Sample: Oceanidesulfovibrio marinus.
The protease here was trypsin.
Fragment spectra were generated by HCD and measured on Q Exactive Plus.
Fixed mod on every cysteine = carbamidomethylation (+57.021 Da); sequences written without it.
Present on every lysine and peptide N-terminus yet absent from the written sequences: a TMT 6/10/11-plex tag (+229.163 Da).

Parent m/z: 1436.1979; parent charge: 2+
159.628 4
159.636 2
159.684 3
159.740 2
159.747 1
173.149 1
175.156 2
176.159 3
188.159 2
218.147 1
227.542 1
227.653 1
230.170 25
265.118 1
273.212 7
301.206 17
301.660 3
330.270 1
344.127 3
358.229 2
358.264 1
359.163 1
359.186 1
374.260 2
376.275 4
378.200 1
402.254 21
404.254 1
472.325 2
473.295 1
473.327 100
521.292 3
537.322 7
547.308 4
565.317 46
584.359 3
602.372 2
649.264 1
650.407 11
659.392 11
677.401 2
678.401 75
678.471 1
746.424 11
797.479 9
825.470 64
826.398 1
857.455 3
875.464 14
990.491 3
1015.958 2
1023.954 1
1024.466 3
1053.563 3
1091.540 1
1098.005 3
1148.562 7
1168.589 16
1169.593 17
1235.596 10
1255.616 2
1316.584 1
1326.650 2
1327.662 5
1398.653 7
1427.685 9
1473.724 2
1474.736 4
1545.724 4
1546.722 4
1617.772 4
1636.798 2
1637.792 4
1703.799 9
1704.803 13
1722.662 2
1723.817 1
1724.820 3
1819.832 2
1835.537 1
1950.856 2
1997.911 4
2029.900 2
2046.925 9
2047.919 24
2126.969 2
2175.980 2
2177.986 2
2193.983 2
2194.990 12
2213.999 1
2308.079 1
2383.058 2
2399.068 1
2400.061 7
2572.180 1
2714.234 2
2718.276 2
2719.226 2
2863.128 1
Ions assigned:
ion	m/z
intact tag	230.17
internal-TY	265.12
a1	273.21
b1	301.21
internal-PMD	344.13
y1-H2O	358.26
a2	374.26
y1	376.28
internal-TYI	378.20
b2	402.25
y2	473.33
a3	537.32
b3-H2O	547.31
b3	565.32
y3-H2O	584.36
y3	602.37
internal-PMDSAF	649.26
a4	650.41
y4	659.39
b4	678.40
y5	746.42
a5	797.48
b5	825.47
y6-H2O	857.46
y6	875.46
y7	990.49
y17++	1023.95
b7	1053.56
y8	1091.54
y9	1148.56
b8	1168.59
b8 isotope	1169.59
y10	1235.60
b9	1255.62
b10	1326.65
y11	1398.65
prec-NH3++	1427.69
b11	1473.72
y12	1545.72
y12 isotope	1546.72
b12	1636.80
y14	1703.80
y14 isotope	1704.80
b13	1723.82
b13 isotope	1724.82
y17-NH3	2029.90
y17	2046.93
y18-H2O	2175.98
y18	2193.98
b18-H2O	2194.99
b20	2399.07
Sequences that fit:
1. ATYIFPMDSAFYSGTDESGEPK	confident, 99%
Mods: only the fixed ones
Molecular formula: C124[13C]8H193N25[15N]2O42S
Calculated mass: 2870.3726 Da
Precursor error: +3.0 ppm
Organism: Oceanidesulfovibrio marinus
Neutral mass: 2870.381 Da